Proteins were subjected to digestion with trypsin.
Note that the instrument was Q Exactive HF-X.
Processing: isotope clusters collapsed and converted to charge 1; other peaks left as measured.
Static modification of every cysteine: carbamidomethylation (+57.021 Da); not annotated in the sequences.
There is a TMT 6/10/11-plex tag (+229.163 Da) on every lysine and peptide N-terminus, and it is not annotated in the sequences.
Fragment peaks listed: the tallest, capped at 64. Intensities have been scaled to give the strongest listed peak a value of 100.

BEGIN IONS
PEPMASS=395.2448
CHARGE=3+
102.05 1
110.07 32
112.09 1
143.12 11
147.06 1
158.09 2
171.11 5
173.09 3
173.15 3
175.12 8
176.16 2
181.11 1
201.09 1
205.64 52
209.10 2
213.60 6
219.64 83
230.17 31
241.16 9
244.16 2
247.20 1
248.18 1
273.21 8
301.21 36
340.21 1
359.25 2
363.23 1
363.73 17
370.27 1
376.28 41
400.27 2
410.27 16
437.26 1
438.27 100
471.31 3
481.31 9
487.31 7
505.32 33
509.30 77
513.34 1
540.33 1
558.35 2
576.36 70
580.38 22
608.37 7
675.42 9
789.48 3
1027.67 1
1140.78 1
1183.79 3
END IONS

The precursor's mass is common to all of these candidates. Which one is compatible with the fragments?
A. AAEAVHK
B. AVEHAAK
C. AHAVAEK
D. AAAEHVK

(C)

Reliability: 99%
Annotated peaks: 102.05 is E immonium; 110.07 is H immonium; 143.12 is internal AV-CO; 171.11 is internal AV; 173.09 is internal AE-CO; 181.11 is internal HA-CO; 201.09 is internal AE; 209.10 is internal HA; 219.64 is b(2)²⁺; 230.17 is intact tag; 244.16 is y(2)-H2O²⁺; 273.21 is a(1); 301.21 is b(1); 340.21 is b(5)²⁺; 359.25 is y(1)-NH3; 376.28 is y(1); 410.27 is a(2); 438.27 is b(2); 481.31 is a(3); 487.31 is y(2)-H2O; 505.32 is y(2); 509.30 is b(3); 558.35 is y(3)-H2O; 576.36 is y(3); 580.38 is a(4); 608.37 is b(4); 675.42 is y(4)